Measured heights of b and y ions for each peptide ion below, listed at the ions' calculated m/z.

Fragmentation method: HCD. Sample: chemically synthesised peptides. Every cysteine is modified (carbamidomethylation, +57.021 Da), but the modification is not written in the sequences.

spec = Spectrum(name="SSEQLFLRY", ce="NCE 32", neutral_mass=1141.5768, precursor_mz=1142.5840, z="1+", productMz=[839.4774,432.1725,545.2566,961.5101,692.3250,805.4091,598.3348,338.1823,451.2664,711.4188,304.1139,968.5200,1055.5520], y=[100,83,72,65,47,19,16,15,13,13,12,8,7], ion=["y6","b4","b5","b8","b6","b7","y4","y2","y3","y5","b3","y7","y8"])

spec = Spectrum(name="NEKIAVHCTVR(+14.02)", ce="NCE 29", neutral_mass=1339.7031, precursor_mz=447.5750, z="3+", productMz=[549.2814,485.2718,343.6738,428.7265,686.3403,613.8373,189.1346,856.4458,393.2080,389.2507,785.4087,244.0928,655.3774,556.3090], y=[100,68,50,48,45,33,29,26,21,20,15,9,8,7], ion=["y4","b4","y5 2+","y7 2+","y5","y10 2+","y1","y7","y6 2+","y3","y6","b2","b6","b5"])

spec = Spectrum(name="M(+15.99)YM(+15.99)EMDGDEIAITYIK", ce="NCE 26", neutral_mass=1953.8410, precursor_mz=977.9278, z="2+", productMz=[524.3079,1237.6311,1122.6041,708.4291,458.1414,311.1060,587.1840,1368.6715,1497.7141,423.2602,637.3920,718.2245,822.8784,821.5131,1134.3424,147.1128,260.1969,833.2514,1318.4636], y=[100,79,62,53,44,41,41,35,35,32,29,21,21,12,12,9,9,9,9], ion=["y4","y11","y10","y6","b3","b2","b4","y12","y13","y3","y5","b5","y14 2+","y7","b9","y1","y2","b6","b11"])

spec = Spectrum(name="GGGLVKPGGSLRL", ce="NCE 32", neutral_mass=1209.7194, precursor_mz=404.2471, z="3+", productMz=[699.4148,350.2110,414.2585,602.3621,115.0502,463.7927,172.0717,545.3406,548.8455,827.5098,285.1557,401.2871,488.3191,520.3348,288.2030], y=[100,32,19,14,13,7,4,4,4,4,2,2,2,2,1], ion=["y7","y7 2+","y8 2+","y6","b2","y9 2+","b3","y5","y11 2+","y8","b4","y3","y4","y10 2+","y2"])

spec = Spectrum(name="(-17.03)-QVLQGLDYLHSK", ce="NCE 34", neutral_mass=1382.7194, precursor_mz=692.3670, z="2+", productMz=[932.4836,371.2037,324.1918,762.3781,509.2718,234.1448,647.3511,484.2878,452.2504,875.4622,147.1128,1060.5422,530.7747,737.3828,211.1077,587.3168,622.3559,466.7455,381.6927,438.2347,1173.6262,900.4462,1150.5891], y=[100,77,47,45,42,38,37,24,17,17,11,11,6,5,4,4,4,3,2,2,2,1,1], ion=["y8","y3","b3","y6","b5","y2","y5","y4","b4","y7","y1","y9","y9 2+","b7","b2","y10 2+","b6","y8 2+","y6 2+","y7 2+","y10","b8","b10"])

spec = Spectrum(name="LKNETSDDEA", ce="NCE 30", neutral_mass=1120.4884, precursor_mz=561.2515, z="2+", productMz=[903.4054,452.2064,242.1863,586.3195,788.3785,1032.4480,485.2718,516.7277,219.0975,356.2292,673.3515,1008.4116,394.6929,536.1835,637.2311,334.1245], y=[100,40,27,26,26,24,22,18,16,10,10,9,8,7,7,6], ion=["b8","b8 2+","b2","b5","b7","b9","b4","b9 2+","y2","b3","b6","y9","b7 2+","y5","y6","y3"])

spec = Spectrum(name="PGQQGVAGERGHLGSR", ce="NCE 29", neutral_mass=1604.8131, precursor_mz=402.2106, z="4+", productMz=[520.2732,484.7547,598.3182,468.2201,319.1725,347.1846,283.1401,569.8074,662.3475,432.2565,411.1987,587.7892,175.1190,391.7226,456.2439,567.2885,155.0815,216.6319,626.3369,323.5055,569.3154], y=[100,36,16,13,12,10,9,9,9,6,5,4,3,3,3,3,2,2,2,1,1], ion=["y10 2+","y9 2+","y12 2+","b5","y3","y10 3+","b3","y11 2+","y13 2+","y4","b4","b12 2+","y1","y7 2+","y8 2+","b6","b2","y4 2+","y6","y9 3+","y5"])

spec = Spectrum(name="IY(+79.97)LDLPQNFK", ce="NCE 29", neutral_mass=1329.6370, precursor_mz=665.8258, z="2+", productMz=[357.1210,633.3355,974.5306,585.2320,861.4465,746.4196,1217.5602,470.2051,698.3161,408.2242,294.1812,147.1128,536.2827,923.4274,795.3688,1037.4703,1184.5387], y=[100,97,73,51,37,33,32,17,14,11,7,5,4,2,1,1,1], ion=["b2","y5","y8","b4","y7","y6","y9","b3","b5","y3","y2","y1","y4","b7","b6","b8","b9"])

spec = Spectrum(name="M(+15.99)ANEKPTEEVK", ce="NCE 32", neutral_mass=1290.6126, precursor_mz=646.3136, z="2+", productMz=[702.3668,147.1128,246.1812,219.0798,462.1653,830.4618,1073.5474,537.2773,333.1227,605.3141,1145.5143,572.7958,590.2603,375.2238,917.4033,459.2053,1144.5845,504.2664], y=[100,57,54,33,28,27,21,19,18,11,11,9,8,7,7,6,6,4], ion=["y6","y1","y2","b2","b4","y7","y9","y9 2+","b3","y5","b10","y10 2+","b5","y3","b8","b8 2+","y10","y4"])